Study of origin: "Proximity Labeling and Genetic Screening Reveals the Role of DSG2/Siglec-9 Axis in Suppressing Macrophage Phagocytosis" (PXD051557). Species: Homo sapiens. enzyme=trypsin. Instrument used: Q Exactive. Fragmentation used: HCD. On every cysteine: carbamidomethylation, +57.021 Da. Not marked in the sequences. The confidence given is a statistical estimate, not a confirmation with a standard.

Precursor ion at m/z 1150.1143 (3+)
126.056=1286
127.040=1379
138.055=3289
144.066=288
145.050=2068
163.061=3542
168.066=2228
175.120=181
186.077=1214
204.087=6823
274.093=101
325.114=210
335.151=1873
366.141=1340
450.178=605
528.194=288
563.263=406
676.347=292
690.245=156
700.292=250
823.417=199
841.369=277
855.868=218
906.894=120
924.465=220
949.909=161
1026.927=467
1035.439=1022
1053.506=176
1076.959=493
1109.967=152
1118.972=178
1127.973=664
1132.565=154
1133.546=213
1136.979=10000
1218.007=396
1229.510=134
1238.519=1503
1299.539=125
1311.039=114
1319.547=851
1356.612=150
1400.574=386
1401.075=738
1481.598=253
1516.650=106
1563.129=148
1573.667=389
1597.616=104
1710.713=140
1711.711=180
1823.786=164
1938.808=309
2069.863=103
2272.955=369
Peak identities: 175.120 -> y1, 335.151 -> y2, 450.178 -> y3, 563.263 -> y4, 676.347 -> y5, 823.417 -> y6, 924.465 -> y7, 1053.506 -> y8, 1356.612 -> y11, 1516.650 -> y12, 1573.667 -> y13, 1710.713 -> y14, 855.868 -> y14^2+, 949.909 -> y16^2+, 138.055 -> HexNAc fragment, 144.066 -> HexNAc fragment, 168.066 -> HexNAc-2H2O, 186.077 -> HexNAc-H2O, 204.087 -> HexNAc, 366.141 -> HexHexNAc, 528.194 -> Hex2HexNAc, 1035.439 -> Y0^2+, 1136.979 -> Y1^2+, 1238.519 -> Y2^2+, 1319.547 -> Y3^2+, 1400.574 -> Y4^2+, 1481.598 -> Y5^2+, 2069.863 -> Y0, 2272.955 -> Y1, 1401.075 -> Y4^2+ isotope, 1711.711 -> y14 isotope
Best hit: GN(HexNAc2Hex6)STHGCSSEETFLIDCR
Match confidence: 0.90
Mods: an N-glycan of composition HexNAc2Hex6 on N2; Formula: C134H214N28O73S2; Calculated mass: 3447.3335 Da; Error: -3.6 ppm; Backbone bonds with an ion: 13 of 17; Precursor neutral mass: 3447.321 Da